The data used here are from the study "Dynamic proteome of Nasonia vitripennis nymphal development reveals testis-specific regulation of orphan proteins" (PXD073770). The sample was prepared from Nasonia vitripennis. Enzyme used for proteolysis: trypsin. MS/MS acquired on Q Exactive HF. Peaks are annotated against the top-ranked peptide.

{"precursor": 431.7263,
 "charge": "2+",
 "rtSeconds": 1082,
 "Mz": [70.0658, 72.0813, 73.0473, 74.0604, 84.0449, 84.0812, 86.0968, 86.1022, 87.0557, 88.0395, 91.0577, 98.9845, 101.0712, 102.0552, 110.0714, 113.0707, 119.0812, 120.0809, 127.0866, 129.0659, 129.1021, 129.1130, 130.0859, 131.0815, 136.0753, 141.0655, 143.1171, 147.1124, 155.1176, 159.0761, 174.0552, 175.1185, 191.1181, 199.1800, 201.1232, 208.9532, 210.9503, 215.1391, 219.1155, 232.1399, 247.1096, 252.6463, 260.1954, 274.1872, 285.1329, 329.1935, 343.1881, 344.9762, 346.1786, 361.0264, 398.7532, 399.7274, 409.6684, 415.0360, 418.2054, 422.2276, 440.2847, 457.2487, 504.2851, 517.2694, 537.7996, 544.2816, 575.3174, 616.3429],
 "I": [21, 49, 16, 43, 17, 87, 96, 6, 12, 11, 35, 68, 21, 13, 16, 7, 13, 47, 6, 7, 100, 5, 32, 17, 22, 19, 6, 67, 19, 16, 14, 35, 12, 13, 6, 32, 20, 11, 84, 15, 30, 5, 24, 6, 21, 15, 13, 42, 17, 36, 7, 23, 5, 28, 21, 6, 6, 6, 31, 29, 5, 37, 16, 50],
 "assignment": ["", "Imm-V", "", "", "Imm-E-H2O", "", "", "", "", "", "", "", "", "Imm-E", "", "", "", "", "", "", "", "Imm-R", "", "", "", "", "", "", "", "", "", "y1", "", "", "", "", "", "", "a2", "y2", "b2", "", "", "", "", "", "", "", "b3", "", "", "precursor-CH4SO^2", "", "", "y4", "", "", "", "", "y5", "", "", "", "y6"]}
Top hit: M(+15.99)VVVGEGR
How sure: 99%
Modifications: oxidation on M1
Molecular formula: C35H63N11O12S
Monoisotopic mass: 861.4378 Da
Precursor error: +0.2 ppm
Bond coverage: 5 of 7
Measured neutral mass: 861.438 Da